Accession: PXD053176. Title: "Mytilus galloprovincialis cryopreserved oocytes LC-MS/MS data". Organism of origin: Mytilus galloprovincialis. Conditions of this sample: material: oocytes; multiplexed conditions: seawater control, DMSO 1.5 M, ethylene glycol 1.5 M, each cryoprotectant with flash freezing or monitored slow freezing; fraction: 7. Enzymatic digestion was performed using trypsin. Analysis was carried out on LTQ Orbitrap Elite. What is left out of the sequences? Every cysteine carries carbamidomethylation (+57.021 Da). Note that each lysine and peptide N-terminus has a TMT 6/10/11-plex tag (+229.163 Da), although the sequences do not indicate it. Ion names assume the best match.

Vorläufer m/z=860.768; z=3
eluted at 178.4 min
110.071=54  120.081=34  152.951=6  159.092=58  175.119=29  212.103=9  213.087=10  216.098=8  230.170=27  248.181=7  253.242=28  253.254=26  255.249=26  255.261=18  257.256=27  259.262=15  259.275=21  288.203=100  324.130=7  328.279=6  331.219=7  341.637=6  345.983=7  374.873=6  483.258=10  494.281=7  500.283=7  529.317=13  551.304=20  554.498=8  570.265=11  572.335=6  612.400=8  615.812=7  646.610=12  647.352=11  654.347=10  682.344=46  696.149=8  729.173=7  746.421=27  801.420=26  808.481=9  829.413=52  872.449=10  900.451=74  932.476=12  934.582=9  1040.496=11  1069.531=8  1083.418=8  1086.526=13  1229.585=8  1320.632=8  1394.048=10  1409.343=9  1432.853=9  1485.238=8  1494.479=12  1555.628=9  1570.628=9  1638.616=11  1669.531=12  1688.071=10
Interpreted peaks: y1 175.119, y2 288.203, y4 500.283, y5 647.352, y6 746.421, y8 932.476, b1 331.219, b2 494.281, b3 551.304, b4 682.344, b5 829.413, b6 900.451, b7 1086.526, y4-NH3 483.258, a4 654.347, a5 801.420, a6 872.449, NP internal 212.103, PD internal 213.087, TN internal 216.098, HAD internal 324.130, imm H 110.071, imm F 120.081, imm W 159.092, tag ion 230.170
Proposed peptide: TYGMFAWTNPLHADVFPDIR (high, 99%)
Calculated monoisotopic mass: 2579.2834 Da; Share of listed intensity explained: 60%; Order not shown by the fragments: T8-H12, A13-D14, P17-D18